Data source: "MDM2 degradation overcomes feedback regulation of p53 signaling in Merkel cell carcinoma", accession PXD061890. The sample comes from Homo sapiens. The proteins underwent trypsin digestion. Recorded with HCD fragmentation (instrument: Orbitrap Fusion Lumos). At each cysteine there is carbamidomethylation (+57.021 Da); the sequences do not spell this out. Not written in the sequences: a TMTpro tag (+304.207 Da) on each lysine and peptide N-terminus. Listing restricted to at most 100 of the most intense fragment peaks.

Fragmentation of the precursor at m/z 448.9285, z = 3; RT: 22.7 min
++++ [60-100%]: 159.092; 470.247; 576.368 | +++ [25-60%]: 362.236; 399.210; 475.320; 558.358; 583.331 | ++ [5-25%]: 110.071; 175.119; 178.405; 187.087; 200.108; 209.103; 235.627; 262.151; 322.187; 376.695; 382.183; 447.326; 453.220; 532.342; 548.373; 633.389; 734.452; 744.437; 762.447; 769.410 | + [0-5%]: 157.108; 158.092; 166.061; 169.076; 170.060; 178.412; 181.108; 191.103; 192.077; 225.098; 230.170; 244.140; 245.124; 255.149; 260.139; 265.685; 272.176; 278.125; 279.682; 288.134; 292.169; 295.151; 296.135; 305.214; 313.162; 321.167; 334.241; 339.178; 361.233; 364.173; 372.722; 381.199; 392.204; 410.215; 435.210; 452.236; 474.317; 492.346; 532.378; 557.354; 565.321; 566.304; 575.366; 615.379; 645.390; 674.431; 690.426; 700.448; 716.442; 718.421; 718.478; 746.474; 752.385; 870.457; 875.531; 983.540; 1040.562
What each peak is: 175.119 = y1 +R | 262.151 = y2 +S | 399.210 = y3 +H | 200.108 = y3²⁺ | 470.247 = y4 +A | 235.627 = y4²⁺ | 583.331 = y5 +I | 292.169 = y5²⁺ | 769.410 = y6 +W | 870.457 = y7 +T | 983.540 = y8 +L | 362.236 = b1 +G | 475.320 = b2 +L | 576.368 = b3 +T | 762.447 = b4 +W | 875.531 = b5 +I | 157.108 = y1-H2O | 158.092 = y1-NH3 | 244.140 = y2-H2O | 245.124 = y2-NH3 | 381.199 = y3-H2O | 382.183 = y3-NH3 | 191.103 = y3-H2O²⁺ | 452.236 = y4-H2O | 453.220 = y4-NH3 | 565.321 = y5-H2O | 566.304 = y5-NH3 | 752.385 = y6-NH3 | 376.695 = y6-NH3²⁺ | 558.358 = b3-H2O | 744.437 = b4-H2O | 334.241 = a1 | 447.326 = a2 | 548.373 = a3 | 734.452 = a4 | 181.108 = AH-CO internal | 209.103 = AH internal | 225.098 = HS internal | 260.139 = TW-CO internal | 278.125 = AHS-H2O internal | 288.134 = TW internal | 296.135 = AHS internal | 322.187 = IAH internal | 110.071 = imm H | 159.092 = imm W | 305.214 = cleaved tag
Potential peptides: {"GLTWIAHSR": 0.99}
PTMs: only the fixed ones
Formula: C55[13C]7H98N16[15N]2O15
Error: +0.2 ppm
Intensity explained: 86%
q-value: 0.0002
From protein: Pogo transposable element with ZNF domain (POGZ, Q7Z3K3)
Location: 849-857
Taxon: Homo sapiens
Residues whose order the peaks leave open: none